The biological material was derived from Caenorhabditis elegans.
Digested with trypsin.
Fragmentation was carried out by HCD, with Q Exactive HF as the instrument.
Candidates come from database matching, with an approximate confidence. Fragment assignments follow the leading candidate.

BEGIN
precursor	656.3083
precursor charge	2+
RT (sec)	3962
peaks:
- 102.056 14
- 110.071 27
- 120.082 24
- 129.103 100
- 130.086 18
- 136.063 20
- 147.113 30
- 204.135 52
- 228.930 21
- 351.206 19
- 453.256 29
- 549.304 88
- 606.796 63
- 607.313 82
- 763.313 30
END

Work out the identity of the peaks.
147.113 -> y1 +K, 204.135 -> y2 +G, 351.206 -> y3 +F, 549.304 -> y5 +PT, 763.313 -> b6, 129.103 -> y1-H2O, 130.086 -> y1-NH3, 453.256 -> b4-H3PO4, 120.082 -> immonium F

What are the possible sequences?
LRNS[Phospho]PDPTFGK
Reliability: 0.99

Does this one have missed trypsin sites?
The number of missed sites is 1: after R2.

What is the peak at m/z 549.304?
mz=549.304; ion=y5; description=the last 5 residues (PTFGK), charge 1+

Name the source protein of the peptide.
C2 DOCK-type domain-containing protein (CELE_F46H5.4, Q20487), residues 1217 to 1227.

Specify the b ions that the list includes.
b6.